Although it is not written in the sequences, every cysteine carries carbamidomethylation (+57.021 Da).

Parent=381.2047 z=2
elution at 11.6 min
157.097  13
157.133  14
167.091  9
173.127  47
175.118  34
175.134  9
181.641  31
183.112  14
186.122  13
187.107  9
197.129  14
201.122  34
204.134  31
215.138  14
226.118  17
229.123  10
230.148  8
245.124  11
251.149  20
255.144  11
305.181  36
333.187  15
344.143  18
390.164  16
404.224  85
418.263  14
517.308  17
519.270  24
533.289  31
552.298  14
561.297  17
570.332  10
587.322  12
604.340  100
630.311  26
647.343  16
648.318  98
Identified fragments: [(204.134, "y2 +GK"), (305.181, "y3 +T"), (418.263, "y4 +L"), (533.289, "y5 +D"), (648.318, "y6 +D"), (229.123, "b2 +LD"), (344.143, "b3 +D"), (186.122, "y2-H2O"), (187.107, "y2-NH3"), (630.311, "y6-H2O"), (201.122, "a2")]
Assignment: LDDLTGK (confidence 0.99)
PTMs: none | Error: -2.4 ppm | Explained intensity: 35% | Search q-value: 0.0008 | Precursor neutral mass: 760.395 Da | Order not shown by the fragments: G6-K7

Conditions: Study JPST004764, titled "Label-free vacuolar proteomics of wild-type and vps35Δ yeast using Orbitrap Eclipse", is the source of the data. organism=Saccharomyces cerevisiae. Sample conditions: strain: BY4741; material: isolated vacuoles; genotype: wild type; time: stationary phase. The proteins were cleaved with trypsin. Recorded with HCD fragmentation (instrument: Orbitrap Eclipse).